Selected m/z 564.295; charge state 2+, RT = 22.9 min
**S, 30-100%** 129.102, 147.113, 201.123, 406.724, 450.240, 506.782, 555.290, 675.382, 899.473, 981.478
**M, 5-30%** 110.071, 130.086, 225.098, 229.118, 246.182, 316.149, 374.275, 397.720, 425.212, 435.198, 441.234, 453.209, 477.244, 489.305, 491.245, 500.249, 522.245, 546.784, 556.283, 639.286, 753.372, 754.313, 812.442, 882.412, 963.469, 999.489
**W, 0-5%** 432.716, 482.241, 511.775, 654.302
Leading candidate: DISHWDKVK - 99%
Elemental formula: C51H78N14O15
Backbone bonds with an ion: 8 of 8
Precursor neutral mass: 1126.575 Da
Annotated peaks: {"110.071": "H immonium", "129.102": "y1-H2O", "130.086": "y1-NH3", "147.113": "y1", "201.123": "a2", "225.098": "int. SH", "229.118": "b2", "246.182": "y2", "316.149": "b3", "374.275": "y3", "397.720": "y6-H2O++", "406.724": "y6++", "425.212": "a4", "435.198": "b4-H2O", "441.234": "y7-H2O++", "450.240": "y7++", "453.209": "b4", "482.241": "b8-H2O++", "489.305": "y4", "491.245": "b8++", "506.782": "y8++", "555.290": "parent-H2O++", "639.286": "b5", "675.382": "y5", "754.313": "b6", "812.442": "y6", "882.412": "b7", "899.473": "y7", "963.469": "b8-H2O", "981.478": "b8"}

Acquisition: Conditions of this sample: run type: standard. MS2 fragmentation method: HCD. Sample: chemically synthesised peptides.